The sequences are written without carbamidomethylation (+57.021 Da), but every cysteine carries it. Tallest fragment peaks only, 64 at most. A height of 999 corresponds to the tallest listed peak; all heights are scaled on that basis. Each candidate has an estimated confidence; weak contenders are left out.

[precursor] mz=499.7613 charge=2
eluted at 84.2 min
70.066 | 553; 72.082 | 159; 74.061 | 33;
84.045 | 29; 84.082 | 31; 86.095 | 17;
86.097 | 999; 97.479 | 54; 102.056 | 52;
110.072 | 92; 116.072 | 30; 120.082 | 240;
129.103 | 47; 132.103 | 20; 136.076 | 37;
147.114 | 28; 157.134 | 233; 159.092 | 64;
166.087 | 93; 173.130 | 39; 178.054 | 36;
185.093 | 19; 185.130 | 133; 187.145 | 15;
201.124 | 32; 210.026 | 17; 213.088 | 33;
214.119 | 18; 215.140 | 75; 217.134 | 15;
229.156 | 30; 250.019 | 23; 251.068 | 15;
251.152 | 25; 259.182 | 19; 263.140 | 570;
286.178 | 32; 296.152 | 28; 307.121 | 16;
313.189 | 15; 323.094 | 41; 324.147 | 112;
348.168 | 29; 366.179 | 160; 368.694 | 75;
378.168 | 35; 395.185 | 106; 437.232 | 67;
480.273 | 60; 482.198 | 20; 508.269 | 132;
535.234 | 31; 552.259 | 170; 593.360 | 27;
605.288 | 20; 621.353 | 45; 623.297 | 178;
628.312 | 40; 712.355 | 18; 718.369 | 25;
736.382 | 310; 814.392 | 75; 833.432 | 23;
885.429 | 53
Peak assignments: y1+ (166.087) | y2+ (263.140) | y3+ (378.168) | y5+ (628.312) | y6+ (814.392) | y7+ (885.429) | b2+ (185.130) | b4+ (508.269) | b5+ (621.353) | b6+ (736.382) | b6++ (368.694) | b7+ (833.432) | b6-H2O+ (718.369) | a2+ (157.134) | a4+ (480.273) | a5+ (593.360) | internal DP-CO (185.093) | internal DP (213.088) | internal HI (251.152) | internal WH-CO (296.152) | internal WH (324.147) | internal HID (366.179) | internal AWH (395.185) | internal WHI (437.232) | internal WHID (552.259) | imm(P) (70.066) | imm(L/I) (86.097) | imm(H) (110.072) | imm(F) (120.082) | imm(W) (159.092)
Potential peptides:
1) IAWHIDPF	confident
Formula: C50H67N11O11 | Calculated mass: 997.5022 Da | Error: +5.9 ppm | Bonds covered: 7 of 7 | Peptide ends: one end was not made by the enzyme | Order not fixed by the main ion series: none

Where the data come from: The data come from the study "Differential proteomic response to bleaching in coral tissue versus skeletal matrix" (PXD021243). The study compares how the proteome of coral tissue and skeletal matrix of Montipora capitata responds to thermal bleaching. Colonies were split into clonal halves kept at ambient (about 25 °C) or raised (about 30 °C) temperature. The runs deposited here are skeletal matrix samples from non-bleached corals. Conditions of this sample: organism: Montipora capitata; material: skeletal matrix; treatment: non-bleached. The digest was prepared with trypsin. Acquired on Q Exactive with HCD.